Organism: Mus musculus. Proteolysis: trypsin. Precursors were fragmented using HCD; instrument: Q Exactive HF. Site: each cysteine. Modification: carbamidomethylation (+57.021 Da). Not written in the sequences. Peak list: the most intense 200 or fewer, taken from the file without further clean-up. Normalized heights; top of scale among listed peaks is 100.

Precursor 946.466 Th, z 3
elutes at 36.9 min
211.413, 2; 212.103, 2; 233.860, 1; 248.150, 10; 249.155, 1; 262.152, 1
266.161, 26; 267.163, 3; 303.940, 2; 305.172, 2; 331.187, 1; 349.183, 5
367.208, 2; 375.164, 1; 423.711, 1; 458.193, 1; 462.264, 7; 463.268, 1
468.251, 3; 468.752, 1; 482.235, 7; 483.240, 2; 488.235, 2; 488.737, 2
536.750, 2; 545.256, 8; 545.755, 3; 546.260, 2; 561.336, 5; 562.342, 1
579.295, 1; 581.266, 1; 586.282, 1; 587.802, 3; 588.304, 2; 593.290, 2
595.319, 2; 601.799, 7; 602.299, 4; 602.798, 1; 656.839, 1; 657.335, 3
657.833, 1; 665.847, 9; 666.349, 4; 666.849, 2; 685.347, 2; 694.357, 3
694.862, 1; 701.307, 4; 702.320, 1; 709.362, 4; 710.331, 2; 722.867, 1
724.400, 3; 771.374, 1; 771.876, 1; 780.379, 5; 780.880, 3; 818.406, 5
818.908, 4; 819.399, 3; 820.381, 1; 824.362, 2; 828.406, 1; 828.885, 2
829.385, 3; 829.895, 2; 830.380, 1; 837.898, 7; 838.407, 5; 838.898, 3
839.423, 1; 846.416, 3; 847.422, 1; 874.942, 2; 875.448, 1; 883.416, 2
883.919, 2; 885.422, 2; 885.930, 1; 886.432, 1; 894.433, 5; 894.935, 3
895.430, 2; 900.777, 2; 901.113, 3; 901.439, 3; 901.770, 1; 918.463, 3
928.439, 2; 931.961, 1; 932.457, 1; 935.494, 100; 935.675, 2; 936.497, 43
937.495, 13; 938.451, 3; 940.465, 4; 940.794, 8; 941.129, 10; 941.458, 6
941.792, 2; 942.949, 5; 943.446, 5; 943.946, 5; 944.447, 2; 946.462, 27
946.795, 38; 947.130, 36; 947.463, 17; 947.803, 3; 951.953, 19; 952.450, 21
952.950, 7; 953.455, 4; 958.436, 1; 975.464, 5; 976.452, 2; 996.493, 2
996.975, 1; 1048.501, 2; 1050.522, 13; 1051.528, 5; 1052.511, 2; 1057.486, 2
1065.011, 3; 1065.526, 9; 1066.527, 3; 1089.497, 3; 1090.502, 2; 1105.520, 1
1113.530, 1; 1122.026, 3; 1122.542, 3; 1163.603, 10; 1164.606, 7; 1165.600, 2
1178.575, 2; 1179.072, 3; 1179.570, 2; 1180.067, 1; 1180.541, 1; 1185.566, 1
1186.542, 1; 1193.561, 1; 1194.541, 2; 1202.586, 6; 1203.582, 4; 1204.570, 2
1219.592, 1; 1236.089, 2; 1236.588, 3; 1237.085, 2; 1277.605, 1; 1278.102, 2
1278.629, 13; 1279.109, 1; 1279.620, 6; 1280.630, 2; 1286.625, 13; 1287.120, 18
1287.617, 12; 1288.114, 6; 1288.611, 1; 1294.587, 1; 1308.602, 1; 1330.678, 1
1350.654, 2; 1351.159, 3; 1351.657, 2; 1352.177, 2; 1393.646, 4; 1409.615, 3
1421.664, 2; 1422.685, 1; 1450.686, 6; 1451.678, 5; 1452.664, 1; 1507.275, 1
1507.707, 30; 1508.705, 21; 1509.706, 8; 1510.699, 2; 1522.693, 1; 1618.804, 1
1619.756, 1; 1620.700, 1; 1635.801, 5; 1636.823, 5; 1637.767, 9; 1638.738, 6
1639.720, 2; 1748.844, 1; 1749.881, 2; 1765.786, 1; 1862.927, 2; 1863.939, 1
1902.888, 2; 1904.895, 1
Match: HKTDLNHENLKGGDDLDPNYVLSSR, 99%
PTMs: none | Formula: C120H189N37O43 | Matched intensity: 85% | Backbone bonds with an ion: 22 of 24 | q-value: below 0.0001
Explained peaks: 262.152 is y2, 349.183 is y3, 462.264 is y4, 561.336 is y5, 724.400 is y6, 935.494 is y8, 468.251 is y8^2, 1050.522 is y9, 1163.603 is y10, 1278.629 is y11, 1393.646 is y12, 1450.686 is y13, 1507.707 is y14, 1635.801 is y15, 818.406 is y15^2, 874.942 is y16^2, 1862.927 is y17, 931.961 is y17^2, 996.493 is y18^2, 1065.011 is y19^2, 1122.026 is y20^2, 1178.575 is y21^2, 1236.089 is y22^2, 1286.625 is y23^2, 1350.654 is y24^2, 900.777 is y24^3, 266.161 is b2, 367.208 is b3, 482.235 is b4, 595.319 is b5, 709.362 is b6, 846.416 is b7, 423.711 is b7^2, 975.464 is b8, 488.235 is b8^2, 1089.497 is b9, 545.256 is b9^2, 1202.586 is b10, 601.799 is b10^2, 1330.678 is b11, 665.847 is b11^2, 694.357 is b12^2, 722.867 is b13^2, 780.379 is b14^2, 837.898 is b15^2, 894.433 is b16^2, 1902.888 is b17, 951.953 is b17^2, 1057.486 is b19^2, 918.463 is y8-17, 1113.530 is y20-17^2, 1277.605 is y23-18^2, 248.150 is b2-18, 828.406 is b7-18, 829.385 is b7-17, 958.436 is b8-17, 536.750 is b9-17^2, 1185.566 is b10-17, 593.290 is b10-17^2, 656.839 is b11-18^2, 657.335 is b11-17^2, 685.347 is b12-18^2, 771.374 is b14-18^2, 771.876 is b14-17^2, 828.885 is b15-18^2, 885.422 is b16-18^2, 942.949 is b17-18^2, 1048.501 is b19-18^2, 1236.588 is b22-17^2, 947.463 is a8, 940.465 is precursor-18^3, 940.794 is precursor-17^3, 946.462 is precursor^3, 212.103 is internal PN, 375.164 is internal PNY, 249.155 is b2-18+i, 267.163 is b2+i, 463.268 is y4+i, 468.752 is y8^2+i, 483.240 is b4+i, 488.737 is b8^2+i, 545.755 is b9^2+i, 546.260 is b9^2+2i, 562.342 is y5+i, 602.299 is b10^2+i, 602.798 is b10^2+2i, 657.833 is b11-17^2+i, 666.349 is b11^2+i, 666.849 is b11^2+2i, 694.862 is b12^2+i, 780.880 is b14^2+i, 818.908 is y15^2+i, 847.422 is b7+i, 875.448 is y16^2+i, 885.930 is b16-18^2+i, 886.432 is b16-18^2+2i, 894.935 is b16^2+i, 895.430 is b16^2+2i, 901.113 is y24^3+i, 932.457 is y17^2+i, 936.497 is y8+i, 937.495 is y8+2i, 941.129 is precursor-17^3+i, 941.458 is precursor-17^3+2i, 941.792 is precursor-17^3+3i, 943.446 is b17-18^2+i, 943.946 is b17-18^2+2i, 944.447 is b17-18^2+3i, 946.795 is precursor^3+i, 947.130 is precursor^3+2i, 952.450 is b17^2+i, 952.950 is b17^2+2i, 953.455 is b17^2+3i, 1051.528 is y9+i, 1090.502 is b9+i, 1164.606 is y10+i, 1165.600 is y10+2i, 1179.072 is y21^2+i, 1179.570 is y21^2+2i, 1180.067 is y21^2+3i, 1203.582 is b10+i, 1237.085 is b22-17^2+i, 1278.102 is y23-18^2+i, 1287.120 is y23^2+i, 1287.617 is y23^2+2i, 1288.114 is y23^2+3i, 1351.159 is y24^2+i, 1351.657 is y24^2+2i, 1451.678 is y13+i, 1508.705 is y14+i, 1509.706 is y14+2i, 1510.699 is y14+3i, 1863.939 is y17+i